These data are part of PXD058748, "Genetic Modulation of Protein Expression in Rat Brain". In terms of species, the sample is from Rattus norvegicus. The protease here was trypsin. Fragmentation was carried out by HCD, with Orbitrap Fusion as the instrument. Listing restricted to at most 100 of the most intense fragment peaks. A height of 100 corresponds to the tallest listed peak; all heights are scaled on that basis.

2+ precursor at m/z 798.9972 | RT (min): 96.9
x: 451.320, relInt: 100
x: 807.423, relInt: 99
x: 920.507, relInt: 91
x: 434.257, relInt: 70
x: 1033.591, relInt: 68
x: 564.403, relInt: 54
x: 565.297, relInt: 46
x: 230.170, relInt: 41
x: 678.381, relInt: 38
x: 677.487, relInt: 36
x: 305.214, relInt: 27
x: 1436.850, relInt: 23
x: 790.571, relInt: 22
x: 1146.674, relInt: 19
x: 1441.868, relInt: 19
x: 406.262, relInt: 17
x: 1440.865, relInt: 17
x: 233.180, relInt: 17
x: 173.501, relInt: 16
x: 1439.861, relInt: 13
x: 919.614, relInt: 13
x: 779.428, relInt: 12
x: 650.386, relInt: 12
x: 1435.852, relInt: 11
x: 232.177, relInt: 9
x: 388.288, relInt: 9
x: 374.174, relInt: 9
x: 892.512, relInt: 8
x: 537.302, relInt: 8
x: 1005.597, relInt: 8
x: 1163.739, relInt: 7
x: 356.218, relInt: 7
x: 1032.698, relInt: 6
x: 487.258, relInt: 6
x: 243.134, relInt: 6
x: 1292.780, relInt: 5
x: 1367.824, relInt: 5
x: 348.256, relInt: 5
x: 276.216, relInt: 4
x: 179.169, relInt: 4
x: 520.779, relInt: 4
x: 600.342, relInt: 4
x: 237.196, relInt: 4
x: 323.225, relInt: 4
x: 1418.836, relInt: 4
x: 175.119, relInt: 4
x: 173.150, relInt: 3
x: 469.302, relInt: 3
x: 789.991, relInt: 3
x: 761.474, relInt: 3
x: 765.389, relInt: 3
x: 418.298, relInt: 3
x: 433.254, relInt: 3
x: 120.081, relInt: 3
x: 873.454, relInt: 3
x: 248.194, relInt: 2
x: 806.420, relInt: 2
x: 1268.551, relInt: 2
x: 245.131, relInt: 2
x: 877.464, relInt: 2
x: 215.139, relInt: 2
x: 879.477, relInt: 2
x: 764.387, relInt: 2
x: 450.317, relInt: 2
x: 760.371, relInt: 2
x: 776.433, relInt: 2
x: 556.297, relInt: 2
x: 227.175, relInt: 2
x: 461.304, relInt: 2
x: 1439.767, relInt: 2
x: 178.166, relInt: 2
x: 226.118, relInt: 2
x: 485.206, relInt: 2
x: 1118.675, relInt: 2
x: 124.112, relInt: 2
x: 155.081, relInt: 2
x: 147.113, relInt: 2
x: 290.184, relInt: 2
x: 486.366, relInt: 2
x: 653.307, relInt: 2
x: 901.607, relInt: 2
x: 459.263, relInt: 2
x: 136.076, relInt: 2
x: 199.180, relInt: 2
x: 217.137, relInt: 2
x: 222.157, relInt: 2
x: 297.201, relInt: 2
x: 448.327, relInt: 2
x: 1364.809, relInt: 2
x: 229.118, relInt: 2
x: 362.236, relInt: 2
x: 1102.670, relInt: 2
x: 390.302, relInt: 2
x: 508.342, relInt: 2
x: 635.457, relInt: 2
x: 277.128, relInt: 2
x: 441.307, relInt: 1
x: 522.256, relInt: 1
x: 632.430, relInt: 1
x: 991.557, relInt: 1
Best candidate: (tmtpro)-EMLELLIK(tmtpro)
Est. probability: 99%
Modified residues: a TMTpro tag on the N-terminus and a TMTpro tag on K8
Elemental formula: C61[13C]14H131N11[15N]4O19S
Calculated monoisotopic mass: 1595.9817 Da
Mass error: -1.2 ppm
Bond coverage: 7 of 7
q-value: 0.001
From protein: Oligophrenin-1 (Ophn1, P0CAX5)
Location: 498-505
Observed mass: 1595.980 Da
Residues the ladder does not order: none
Marked peaks:
451.320,y1
564.403,y2
677.487,y3
790.571,y4
919.614,y5
1032.698,y6
1163.739,y7
434.257,b1
565.297,b2
678.381,b3
807.423,b4
920.507,b5
1033.591,b6
1146.674,b7
901.607,y5-H2O
508.342,y6-NH3^2+
406.262,a1
537.302,a2
650.386,a3
779.428,a4
892.512,a5
1005.597,a6
1118.675,a7
789.991,precursor-H2O^2+
199.180,internal-LL-CO
215.139,internal-LE-CO
217.137,internal-ML-CO
227.175,internal-LL
243.134,internal-LE
245.131,internal-ML
356.218,internal-LEL
374.174,internal-MLE
469.302,internal-LELL
487.258,internal-MLEL
305.214,whole tag